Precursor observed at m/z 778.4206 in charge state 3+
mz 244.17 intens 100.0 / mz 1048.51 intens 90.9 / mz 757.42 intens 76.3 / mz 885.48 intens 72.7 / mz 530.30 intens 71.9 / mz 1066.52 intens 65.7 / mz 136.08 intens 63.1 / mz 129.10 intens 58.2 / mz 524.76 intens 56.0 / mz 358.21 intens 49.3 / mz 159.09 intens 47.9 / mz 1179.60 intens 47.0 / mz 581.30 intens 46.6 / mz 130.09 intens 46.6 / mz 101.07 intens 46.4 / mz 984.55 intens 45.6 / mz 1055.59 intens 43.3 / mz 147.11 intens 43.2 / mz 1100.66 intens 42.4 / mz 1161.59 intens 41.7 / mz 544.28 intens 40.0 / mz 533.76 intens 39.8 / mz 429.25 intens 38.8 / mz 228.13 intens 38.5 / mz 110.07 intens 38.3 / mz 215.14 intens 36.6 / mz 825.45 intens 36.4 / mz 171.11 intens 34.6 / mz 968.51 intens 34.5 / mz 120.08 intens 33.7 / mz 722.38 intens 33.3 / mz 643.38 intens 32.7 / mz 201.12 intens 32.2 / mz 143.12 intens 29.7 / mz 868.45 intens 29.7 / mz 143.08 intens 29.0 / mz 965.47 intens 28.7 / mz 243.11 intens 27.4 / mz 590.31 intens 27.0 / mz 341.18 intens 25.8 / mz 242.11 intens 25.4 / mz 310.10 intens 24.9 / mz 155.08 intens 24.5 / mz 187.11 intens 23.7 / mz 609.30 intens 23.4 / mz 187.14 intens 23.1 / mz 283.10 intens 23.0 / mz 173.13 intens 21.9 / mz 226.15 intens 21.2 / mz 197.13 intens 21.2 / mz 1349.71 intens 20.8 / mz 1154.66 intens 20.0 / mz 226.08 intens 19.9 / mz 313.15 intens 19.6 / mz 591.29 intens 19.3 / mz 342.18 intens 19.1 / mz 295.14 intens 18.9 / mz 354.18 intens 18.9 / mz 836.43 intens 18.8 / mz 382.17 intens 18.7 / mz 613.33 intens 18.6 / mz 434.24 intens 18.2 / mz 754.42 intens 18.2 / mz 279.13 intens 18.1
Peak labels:
147.11 y1
244.17 y2
358.21 y3
429.25 y4
530.30 y5
643.38 y6
757.42 y7
885.48 y8
984.55 y9
1055.59 y10
1154.66 y11
609.30 b5
722.38 b6
836.43 b7
965.47 b8
1066.52 b9
533.76 b9++
1179.60 b10
590.31 b10++
1349.71 b12
129.10 y1-H2O
130.09 y1-NH3
226.15 y2-H2O
341.18 y3-NH3
868.45 y8-NH3
434.24 y8-H2O++
591.29 b5-H2O
1048.51 b9-H2O
524.76 b9-H2O++
1161.59 b10-H2O
581.30 b10-H2O++
215.14 a2
143.12 int. VA-CO
171.11 int. VA
228.13 int. IN
243.11 int. QN
342.18 int. VQN
101.07 imm Q
110.07 imm H
Match: ELQTHINETIVAVQNITANPK
Chance of being right: 99%
Modified residues: none
Monoisotopic mass: 2332.2387 Da
Matched intensity: 70%
Bond coverage: 16 of 20
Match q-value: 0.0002
Taxon: Drosophila melanogaster
Order not fixed by the main ion series: E1-H5

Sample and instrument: Species: Drosophila melanogaster. Digestion protease: trypsin. Fragmentation was carried out by HCD, with Q Exactive as the instrument.